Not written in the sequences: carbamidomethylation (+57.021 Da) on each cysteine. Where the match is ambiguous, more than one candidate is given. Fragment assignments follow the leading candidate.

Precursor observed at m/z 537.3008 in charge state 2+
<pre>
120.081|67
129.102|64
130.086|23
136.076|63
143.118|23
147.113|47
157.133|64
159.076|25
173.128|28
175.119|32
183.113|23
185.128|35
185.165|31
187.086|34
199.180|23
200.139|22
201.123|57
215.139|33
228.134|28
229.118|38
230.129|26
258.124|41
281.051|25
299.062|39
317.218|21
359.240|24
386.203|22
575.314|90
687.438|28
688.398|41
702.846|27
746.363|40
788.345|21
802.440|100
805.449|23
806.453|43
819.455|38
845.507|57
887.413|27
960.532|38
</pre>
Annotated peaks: y1+ (175.119); y3+ (359.240); y5+ (575.314); y6+ (688.398); y7+ (802.440); b2+ (159.076); b4+ (386.203)
ID: TGINITDIAR [99%]
Mods: none | Error: -0.6 ppm | Matched intensity: 22% | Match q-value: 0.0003 | Precursor neutral mass: 1072.587 Da

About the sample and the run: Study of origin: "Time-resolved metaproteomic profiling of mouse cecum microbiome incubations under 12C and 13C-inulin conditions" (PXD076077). Enzyme: trypsin. These are HCD spectra acquired on Orbitrap Fusion.